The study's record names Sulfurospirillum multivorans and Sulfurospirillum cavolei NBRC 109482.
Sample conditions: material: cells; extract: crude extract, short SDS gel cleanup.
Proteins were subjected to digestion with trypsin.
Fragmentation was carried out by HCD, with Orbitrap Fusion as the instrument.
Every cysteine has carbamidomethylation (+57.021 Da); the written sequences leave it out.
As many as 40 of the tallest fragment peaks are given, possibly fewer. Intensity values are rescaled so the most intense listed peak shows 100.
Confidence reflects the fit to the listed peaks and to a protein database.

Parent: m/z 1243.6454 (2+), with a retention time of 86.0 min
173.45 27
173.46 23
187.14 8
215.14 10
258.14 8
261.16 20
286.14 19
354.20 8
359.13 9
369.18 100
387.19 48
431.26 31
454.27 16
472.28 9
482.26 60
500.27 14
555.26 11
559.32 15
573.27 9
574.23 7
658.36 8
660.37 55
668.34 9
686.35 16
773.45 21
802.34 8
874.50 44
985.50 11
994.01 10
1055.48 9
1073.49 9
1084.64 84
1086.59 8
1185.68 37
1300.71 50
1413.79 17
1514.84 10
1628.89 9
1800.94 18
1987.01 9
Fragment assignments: 261.16 y2, 431.26 y4, 559.32 y5, 660.37 y6, 773.45 y7, 874.50 y8, 1084.64 y10, 1185.68 y11, 1300.71 y12, 1413.79 y13, 1514.84 y14, 1628.89 y15, 1800.94 y17, 1987.01 y18, 994.01 y18^2, 286.14 b3, 387.19 b4, 500.27 b5, 686.35 b6, 1073.49 b10, 985.50 y18-NH3^2, 369.18 b4-H2O, 482.26 b5-H2O, 668.34 b6-H2O, 1055.48 b10-H2O, 258.14 a3, 472.28 a5, 658.36 a6, 187.14 int(IT-CO), 215.14 int(IT), 359.13 int(WGD)
Candidate: DGITIWGDNTIDTPITLTQGLNK, probability 99%
Molecular formula: C109H176N28O38
Backbone bonds with an ion: 16 of 22
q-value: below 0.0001
Protein: Teichoic acid export ATP-binding and carbohydrate-binding protein (SMUL_2558, A0AA86E0J0)
Measured neutral mass: 2485.276 Da
Order not shown by the fragments: D1-I3, G7-D8, P14-I15, G20-L21, N22-K23